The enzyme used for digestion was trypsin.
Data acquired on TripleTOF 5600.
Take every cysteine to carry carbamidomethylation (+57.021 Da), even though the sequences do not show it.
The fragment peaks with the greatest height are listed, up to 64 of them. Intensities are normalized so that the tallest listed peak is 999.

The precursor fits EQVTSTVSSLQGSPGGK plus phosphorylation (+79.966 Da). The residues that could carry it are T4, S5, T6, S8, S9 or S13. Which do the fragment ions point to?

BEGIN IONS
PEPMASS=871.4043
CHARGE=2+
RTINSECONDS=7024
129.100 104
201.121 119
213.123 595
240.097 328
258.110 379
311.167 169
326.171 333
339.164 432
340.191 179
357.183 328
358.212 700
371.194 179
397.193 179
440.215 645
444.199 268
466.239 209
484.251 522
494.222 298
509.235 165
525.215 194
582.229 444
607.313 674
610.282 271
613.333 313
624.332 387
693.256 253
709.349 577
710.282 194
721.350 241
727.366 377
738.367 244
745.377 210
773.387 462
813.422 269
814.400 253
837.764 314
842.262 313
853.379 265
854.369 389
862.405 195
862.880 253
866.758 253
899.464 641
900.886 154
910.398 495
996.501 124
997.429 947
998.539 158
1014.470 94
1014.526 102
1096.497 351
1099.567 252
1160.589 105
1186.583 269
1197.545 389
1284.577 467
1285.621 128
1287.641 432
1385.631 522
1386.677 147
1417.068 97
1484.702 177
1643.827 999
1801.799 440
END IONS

The modification sits at S13, so the peptide is EQVTSTVSSLQGS(+79.97)PGGK. On the basis of y5 at 525.215, y6 at 582.229 and y7 at 710.282, the site that fits is S13, not S9. ion(s): y5 at 525.215, y6 at 582.229 and y9 at 910.398 | fits: S13 | does not fit: S8. The ions y6 at 582.229, y9 at 910.398 and y10 at 997.429 fit S13 and not T6.

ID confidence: secure
Interpreted peaks:
358.212 y4
525.215 y5
582.229 y6
710.282 y7
910.398 y9
997.429 y10
1096.497 y11
1197.545 y12
1284.577 y13
1385.631 y14
1484.702 y15
258.110 b2
357.183 b3
745.377 b7
1160.589 b11
484.251 y6-H3PO4
693.256 y7-NH3
899.464 y10-H3PO4
998.539 y11-H3PO4
1099.567 y12-H3PO4
1186.583 y13-H3PO4
1287.641 y14-H3PO4
240.097 b2-H2O
339.164 b3-H2O
440.215 b4-H2O
727.366 b7-H2O
814.400 b8-H2O
1014.526 b10-H2O
862.405 p-H2O(2+)
862.880 p-NH3(2+)